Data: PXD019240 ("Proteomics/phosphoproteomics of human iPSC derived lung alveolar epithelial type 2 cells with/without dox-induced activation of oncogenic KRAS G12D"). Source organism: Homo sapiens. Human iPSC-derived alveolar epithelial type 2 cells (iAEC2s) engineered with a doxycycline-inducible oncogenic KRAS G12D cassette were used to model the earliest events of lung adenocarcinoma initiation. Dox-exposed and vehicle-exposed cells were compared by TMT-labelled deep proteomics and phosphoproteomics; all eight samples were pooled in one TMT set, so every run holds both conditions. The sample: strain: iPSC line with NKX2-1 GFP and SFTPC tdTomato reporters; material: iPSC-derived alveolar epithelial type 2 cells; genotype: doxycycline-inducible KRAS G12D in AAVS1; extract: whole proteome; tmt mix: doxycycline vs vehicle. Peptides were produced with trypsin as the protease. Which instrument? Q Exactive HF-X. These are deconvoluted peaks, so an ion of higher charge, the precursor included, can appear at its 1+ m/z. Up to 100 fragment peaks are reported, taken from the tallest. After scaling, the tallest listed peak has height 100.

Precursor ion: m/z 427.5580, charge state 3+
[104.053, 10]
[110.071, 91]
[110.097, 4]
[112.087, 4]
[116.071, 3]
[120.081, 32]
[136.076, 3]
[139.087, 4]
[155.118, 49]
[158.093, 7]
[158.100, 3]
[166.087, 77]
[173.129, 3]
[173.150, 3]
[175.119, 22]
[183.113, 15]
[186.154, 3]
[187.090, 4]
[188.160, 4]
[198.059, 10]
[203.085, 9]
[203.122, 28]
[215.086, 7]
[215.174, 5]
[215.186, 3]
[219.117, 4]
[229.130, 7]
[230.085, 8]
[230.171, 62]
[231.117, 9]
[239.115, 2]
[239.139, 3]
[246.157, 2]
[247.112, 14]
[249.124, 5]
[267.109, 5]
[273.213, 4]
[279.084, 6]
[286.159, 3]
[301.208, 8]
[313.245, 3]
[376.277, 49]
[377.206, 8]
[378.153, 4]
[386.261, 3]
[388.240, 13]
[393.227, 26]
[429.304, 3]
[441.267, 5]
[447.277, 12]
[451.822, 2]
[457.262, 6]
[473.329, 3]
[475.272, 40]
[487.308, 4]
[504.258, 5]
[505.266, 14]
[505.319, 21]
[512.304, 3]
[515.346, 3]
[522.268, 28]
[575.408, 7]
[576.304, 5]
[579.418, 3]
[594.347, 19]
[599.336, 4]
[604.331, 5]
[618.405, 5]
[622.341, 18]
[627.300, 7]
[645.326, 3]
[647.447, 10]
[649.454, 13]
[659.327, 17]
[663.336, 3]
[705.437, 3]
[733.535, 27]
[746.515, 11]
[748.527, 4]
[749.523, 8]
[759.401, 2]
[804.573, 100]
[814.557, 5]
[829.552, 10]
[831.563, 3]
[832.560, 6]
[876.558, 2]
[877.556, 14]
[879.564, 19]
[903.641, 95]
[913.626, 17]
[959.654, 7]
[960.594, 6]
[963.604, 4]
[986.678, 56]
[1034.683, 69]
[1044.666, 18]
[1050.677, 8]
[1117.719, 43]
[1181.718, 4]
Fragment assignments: 175.12 (y1 +R) | 246.16 (y2 +A) | 393.23 (y3 +F) | 522.27 (y4 +E) | 659.33 (y5 +H) | 301.21 (b1 +[+229.1629]-A) | 388.24 (b2 +S) | 475.27 (b3 +S) | 622.34 (b4 +F) | 759.40 (b5 +H) | 158.09 (y1-NH3) | 229.13 (y2-NH3) | 504.26 (y4-H2O) | 457.26 (b3-H2O) | 604.33 (b4-H2O) | 273.21 (a1) | 447.28 (a3) | 594.35 (a4) | 110.07 (Imm-H) | 112.09 (Imm-R-NH3) | 120.08 (Imm-F) | 230.17 (cleaved tag)
Ranking:
* [+229.1629]-ASSFHEFAR	0.99
Formula: C55[13C]4H86N15[15N]O16
Mass error: +0.7 ppm
Share of listed intensity explained: 29%
Organism: Homo sapiens
Observed mass: 1279.652 Da